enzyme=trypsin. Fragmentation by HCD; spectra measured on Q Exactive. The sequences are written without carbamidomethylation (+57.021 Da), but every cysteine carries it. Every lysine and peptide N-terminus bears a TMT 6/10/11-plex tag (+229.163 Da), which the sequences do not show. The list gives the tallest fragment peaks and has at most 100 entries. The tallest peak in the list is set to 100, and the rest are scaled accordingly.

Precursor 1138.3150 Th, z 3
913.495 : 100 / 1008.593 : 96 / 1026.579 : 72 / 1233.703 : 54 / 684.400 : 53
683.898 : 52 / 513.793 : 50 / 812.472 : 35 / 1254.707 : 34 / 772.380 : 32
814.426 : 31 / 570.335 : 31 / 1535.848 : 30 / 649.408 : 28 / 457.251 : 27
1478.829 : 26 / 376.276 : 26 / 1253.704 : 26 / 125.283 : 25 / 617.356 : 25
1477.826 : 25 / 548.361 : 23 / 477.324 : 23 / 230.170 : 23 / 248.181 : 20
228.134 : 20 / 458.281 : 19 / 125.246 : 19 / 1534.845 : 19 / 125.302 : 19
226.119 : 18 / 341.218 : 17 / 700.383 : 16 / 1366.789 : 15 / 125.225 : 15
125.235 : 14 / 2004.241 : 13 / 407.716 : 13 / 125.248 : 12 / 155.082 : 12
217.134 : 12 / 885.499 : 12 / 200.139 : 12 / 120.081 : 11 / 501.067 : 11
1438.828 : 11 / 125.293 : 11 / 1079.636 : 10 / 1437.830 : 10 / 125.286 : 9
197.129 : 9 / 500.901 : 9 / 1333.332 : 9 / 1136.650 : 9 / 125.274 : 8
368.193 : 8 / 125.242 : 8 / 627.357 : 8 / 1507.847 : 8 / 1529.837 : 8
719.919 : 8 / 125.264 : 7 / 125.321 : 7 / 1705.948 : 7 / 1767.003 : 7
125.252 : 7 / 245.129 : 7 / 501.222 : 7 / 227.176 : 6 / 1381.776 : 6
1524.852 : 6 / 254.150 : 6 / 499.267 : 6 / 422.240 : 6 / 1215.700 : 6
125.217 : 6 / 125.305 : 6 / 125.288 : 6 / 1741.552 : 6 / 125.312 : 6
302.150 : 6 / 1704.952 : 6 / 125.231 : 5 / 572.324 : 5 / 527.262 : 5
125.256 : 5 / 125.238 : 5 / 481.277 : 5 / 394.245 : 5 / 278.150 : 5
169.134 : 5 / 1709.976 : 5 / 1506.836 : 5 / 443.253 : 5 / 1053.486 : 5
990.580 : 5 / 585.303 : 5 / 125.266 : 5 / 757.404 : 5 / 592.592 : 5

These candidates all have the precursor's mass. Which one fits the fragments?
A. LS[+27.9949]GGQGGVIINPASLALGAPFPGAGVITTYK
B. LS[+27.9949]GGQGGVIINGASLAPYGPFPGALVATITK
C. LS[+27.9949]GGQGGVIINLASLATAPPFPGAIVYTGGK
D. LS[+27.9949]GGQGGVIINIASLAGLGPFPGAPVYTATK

Answer: D (LS[+27.9949]GGQGGVIINIASLAGLGPFPGAPVYTATK).

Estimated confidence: fairly confident
What each peak is: b8 = 913.495, y7 = 1008.593, b9 = 1026.579, y10 = 1233.703, y5 = 812.472, b11 isotope = 1254.707, b7 = 814.426, y30 2+ = 1535.848, y4 = 649.408, y12 isotope = 1478.829, y1 = 376.276, b11 = 1253.704, y10 2+ = 617.356, y12 = 1477.826, y3 = 548.361, y2 = 477.324, intact tag = 230.170, IN internal = 228.134, b2 = 458.281, y13 = 1534.845, PGA internal = 226.119, IIN internal = 341.218, b5 = 700.383, b12 = 1366.789, GP internal = 155.082, PF-CO internal = 217.134, a8 = 885.499, IN-CO internal = 200.139, immonium F = 120.081, b13 isotope = 1438.828, y8 = 1079.636, b13 = 1437.830, PV internal = 197.129, y9 = 1136.650, b14-H2O isotope = 1507.847, y15 isotope = 1705.948, PF internal = 245.129, II internal = 227.176, b14 = 1524.852, PGAPV internal = 422.240, y10-H2O = 1215.700, GPF internal = 302.150, y15 = 1704.952, b4 = 572.324, PV-CO internal = 169.134, b14-H2O = 1506.836, y7-H2O = 990.580, PGAPVY internal = 585.303, b6 = 757.404